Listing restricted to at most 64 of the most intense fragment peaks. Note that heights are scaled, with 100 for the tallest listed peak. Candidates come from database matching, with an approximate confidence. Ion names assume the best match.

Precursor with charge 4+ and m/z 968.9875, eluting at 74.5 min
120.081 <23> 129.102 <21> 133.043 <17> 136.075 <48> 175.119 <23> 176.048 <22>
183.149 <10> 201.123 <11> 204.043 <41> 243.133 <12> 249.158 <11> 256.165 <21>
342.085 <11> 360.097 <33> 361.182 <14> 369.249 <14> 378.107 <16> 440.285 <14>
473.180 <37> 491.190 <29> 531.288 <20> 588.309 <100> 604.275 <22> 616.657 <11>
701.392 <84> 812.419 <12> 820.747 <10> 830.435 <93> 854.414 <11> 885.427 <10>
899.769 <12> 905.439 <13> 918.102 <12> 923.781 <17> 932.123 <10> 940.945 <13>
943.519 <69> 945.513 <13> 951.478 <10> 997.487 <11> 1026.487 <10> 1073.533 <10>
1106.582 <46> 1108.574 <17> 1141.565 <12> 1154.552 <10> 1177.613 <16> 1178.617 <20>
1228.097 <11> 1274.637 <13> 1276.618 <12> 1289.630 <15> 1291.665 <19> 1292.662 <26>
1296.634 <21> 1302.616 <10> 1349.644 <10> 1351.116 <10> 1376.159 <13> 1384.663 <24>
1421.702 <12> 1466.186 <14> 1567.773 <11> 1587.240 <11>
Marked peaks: 175.12 -> y1 +R | 361.18 -> y3 +GE | 531.29 -> y5 +GL | 588.31 -> y6 +G | 701.39 -> y7 +L | 830.44 -> y8 +E | 943.52 -> y9 +L | 1106.58 -> y10 +Y | 1177.61 -> y11 +A | 1291.67 -> y12 +N | 204.04 -> b1 +(+43.01)-C(+57.02) | 378.11 -> b3 +SS | 491.19 -> b4 +I | 604.28 -> b5 +L | 854.41 -> b7 +LH | 1296.63 -> b11 | 812.42 -> y8-18 | 1274.64 -> y12-17 | 360.10 -> b3-18 | 473.18 -> b4-18 | 176.05 -> a1 | 201.12 -> int. SI | 243.13 -> int. EL | 120.08 -> immonium F | 133.04 -> immonium C(cam) | 136.08 -> immonium Y | 1178.62 -> y11 iso1 | 1292.66 -> y12 iso1
Candidate: (+43.01)-C(+57.02)SSILLHGKEQPLDEELKDAFQNAYLELGGLGER
Reliability: 90%
Other contenders: n/a
Modifications: carbamylation on the N-terminus and carbamidomethylation on C1 | Calculated mass: 3871.9051 Da | Precursor error: +4.1 ppm | Matched intensity: 66% | Precursor neutral mass: 3871.921 Da | Stretches of unproven order: L6-H7, G8-Q11, P12-Q22, G30-L31, G32-E33

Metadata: The sample is from Homo sapiens. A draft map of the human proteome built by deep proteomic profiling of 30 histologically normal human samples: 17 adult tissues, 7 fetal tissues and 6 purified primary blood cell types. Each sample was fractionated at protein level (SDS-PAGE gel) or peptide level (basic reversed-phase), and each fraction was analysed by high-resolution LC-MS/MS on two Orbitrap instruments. Sample conditions: clinical group: histologically normal; time: fetal; material: testis; extract: basic reversed-phase peptide fractionation; method: basic reversed-phase fractionation, LTQ Orbitrap Elite; fraction: 25. Digestion protease: trypsin. Fragmented using HCD.